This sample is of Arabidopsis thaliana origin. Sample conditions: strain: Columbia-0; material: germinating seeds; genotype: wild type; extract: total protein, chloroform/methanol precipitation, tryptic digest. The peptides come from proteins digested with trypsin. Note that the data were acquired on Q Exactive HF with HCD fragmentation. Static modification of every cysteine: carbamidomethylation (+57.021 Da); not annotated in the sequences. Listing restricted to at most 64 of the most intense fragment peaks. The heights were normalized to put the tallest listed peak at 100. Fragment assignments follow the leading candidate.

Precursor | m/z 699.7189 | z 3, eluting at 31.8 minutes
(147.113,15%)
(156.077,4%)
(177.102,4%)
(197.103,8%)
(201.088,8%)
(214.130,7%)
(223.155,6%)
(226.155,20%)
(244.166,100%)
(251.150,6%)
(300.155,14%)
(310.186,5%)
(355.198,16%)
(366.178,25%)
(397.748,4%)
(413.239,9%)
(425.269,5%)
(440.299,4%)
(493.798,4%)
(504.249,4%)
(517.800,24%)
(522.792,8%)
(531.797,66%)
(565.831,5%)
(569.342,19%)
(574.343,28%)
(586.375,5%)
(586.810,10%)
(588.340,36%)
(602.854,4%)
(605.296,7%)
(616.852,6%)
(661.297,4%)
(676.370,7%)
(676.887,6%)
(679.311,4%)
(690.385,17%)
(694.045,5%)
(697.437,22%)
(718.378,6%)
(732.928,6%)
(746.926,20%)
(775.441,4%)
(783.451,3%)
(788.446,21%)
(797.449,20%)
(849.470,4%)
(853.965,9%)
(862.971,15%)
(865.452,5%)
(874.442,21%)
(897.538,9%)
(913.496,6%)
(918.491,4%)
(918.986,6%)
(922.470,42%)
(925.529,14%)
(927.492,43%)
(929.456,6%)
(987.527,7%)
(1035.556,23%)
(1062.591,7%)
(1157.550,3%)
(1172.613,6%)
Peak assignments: 147.113: y1 +K; 244.166: y2 +P; 504.249: y4 +ME; 605.296: y5 +T; 718.378: y6 +L; 865.452: y7 +F; 922.470: y8 +G; 1035.556: y9 +I; 1172.613: y10 +H; 586.810: y10^2; 214.130: b2 +GR; 440.299: b4 +II; 569.342: b5 +E; 697.437: b6 +K; 397.748: b7^2 +P; 925.529: b8 +M; 1062.591: b9 +H; 531.797: b9^2; 588.340: b10^2 +I; 616.852: b11^2 +G; 690.385: b12^2 +F; 746.926: b13^2 +L; 797.449: b14^2 +T; 862.971: b15^2 +M; 927.492: b16^2 +E; 226.155: y2-18; 355.198: y3-18; 197.103: b2-17; 310.186: b3-17; 522.792: b9-18^2; 788.446: b14-18^2; 853.965: b15-18^2; 918.491: b16-18^2; 918.986: b16-17^2; 897.538: a8; 694.045: parent-17^3; 223.155: internal HI-28; 251.150: internal HI
First choice: GRIIEKPMHIGFLTMEPK (99%)
Mods: none | Molecular formula: C95H157N25O24S2 | Intensity explained: 74% | Bond coverage: 15 of 17